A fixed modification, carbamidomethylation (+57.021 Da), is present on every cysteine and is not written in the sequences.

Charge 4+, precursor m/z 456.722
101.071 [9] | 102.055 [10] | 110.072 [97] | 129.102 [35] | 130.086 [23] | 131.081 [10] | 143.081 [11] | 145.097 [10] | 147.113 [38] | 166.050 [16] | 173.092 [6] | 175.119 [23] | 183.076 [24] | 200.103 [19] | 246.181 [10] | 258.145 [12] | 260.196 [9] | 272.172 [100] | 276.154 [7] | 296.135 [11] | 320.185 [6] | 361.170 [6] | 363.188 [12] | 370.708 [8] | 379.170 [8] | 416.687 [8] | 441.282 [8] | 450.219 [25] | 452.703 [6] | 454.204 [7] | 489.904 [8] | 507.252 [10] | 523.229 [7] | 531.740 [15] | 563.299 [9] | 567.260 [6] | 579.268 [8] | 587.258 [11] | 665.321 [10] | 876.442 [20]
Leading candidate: AQSAHSTAGHGGAQLSSEK, probability 99%
Monoisotopic mass: 1822.8558 Da
Explained intensity: 60%
Organism: Chlamydomonas reinhardtii
Observed mass: 1822.859 Da
What each peak is:
101.071 [9] immonium Q | 102.055 [10] immonium E | 110.072 [97] immonium H | 129.102 [35] y1-H2O | 130.086 [23] y1-NH3 | 131.081 [10] ? | 143.081 [11] ? | 145.097 [10] ? | 147.113 [38] y1 | 166.050 [16] ? | 173.092 [6] y3-H2O^2 | 175.119 [23] ? | 183.076 [24] b2-NH3 | 200.103 [19] b2 | 246.181 [10] ? | 258.145 [12] y2-H2O | 260.196 [9] ? | 272.172 [100] ? | 276.154 [7] y2 | 296.135 [11] internal-SAH | 320.185 [6] ? | 361.170 [6] ? | 363.188 [12] y3 | 370.708 [8] ? | 379.170 [8] ? | 416.687 [8] ? | 441.282 [8] ? | 450.219 [25] y4 | 452.703 [6] ? | 454.204 [7] ? | 489.904 [8] ? | 507.252 [10] y10^2 | 523.229 [7] b12-NH3^2 | 531.740 [15] b12^2 | 563.299 [9] y5 | 567.260 [6] b13^2 | 579.268 [8] ? | 587.258 [11] ? | 665.321 [10] y14^2 | 876.442 [20] y9

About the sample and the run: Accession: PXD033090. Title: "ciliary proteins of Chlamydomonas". Sampled organism(s): Chlamydomonas reinhardtii. Sample details: strain: 21gr (CC-1690, mt+); genotype: wild type; material: cilia. Protease: trypsin. Fragmentation was carried out by HCD, with Q Exactive HF as the instrument.